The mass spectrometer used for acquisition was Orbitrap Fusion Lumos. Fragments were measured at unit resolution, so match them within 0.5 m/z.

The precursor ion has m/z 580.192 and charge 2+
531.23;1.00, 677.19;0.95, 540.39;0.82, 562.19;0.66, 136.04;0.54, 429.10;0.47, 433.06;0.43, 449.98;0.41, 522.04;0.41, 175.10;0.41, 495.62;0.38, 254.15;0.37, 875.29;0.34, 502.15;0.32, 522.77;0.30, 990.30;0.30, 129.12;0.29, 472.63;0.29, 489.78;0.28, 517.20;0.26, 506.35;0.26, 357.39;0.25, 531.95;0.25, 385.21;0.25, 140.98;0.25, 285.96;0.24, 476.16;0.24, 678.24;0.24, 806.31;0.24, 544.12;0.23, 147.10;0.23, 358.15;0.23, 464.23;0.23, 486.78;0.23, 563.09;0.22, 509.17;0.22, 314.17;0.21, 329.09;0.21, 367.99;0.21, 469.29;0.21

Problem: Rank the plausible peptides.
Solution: ADS(ph)EDEEER, confident, 99%

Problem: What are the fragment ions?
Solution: y1 at 175.10 | y3 at 433.06 | y4 at 562.19 | y5 at 677.19 | y6 at 806.31 | y4-H2O at 544.12 | y7-H3PO4 at 875.29 | y8-H3PO4 at 990.30 | y8-H3PO4++ at 495.62 | b4-H3PO4 at 385.21 | parent-H3PO4++ at 531.23 | y4 13C at 563.09 | y5 13C at 678.24

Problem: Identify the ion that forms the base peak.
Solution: m/z 531.23 is identified as parent-H3PO4++, representing the whole peptide after loss of phosphoric acid.

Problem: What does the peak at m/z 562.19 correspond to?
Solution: The signal at m/z 562.19 corresponds to y4, namely the last 4 residues (EEER), charge 1+.

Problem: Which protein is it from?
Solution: Polycomb group RING finger protein 6 (Pcgf6, Q99NA9), residues 116 to 124.

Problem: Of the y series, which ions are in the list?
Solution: y1, y3, y4, y5 and y6.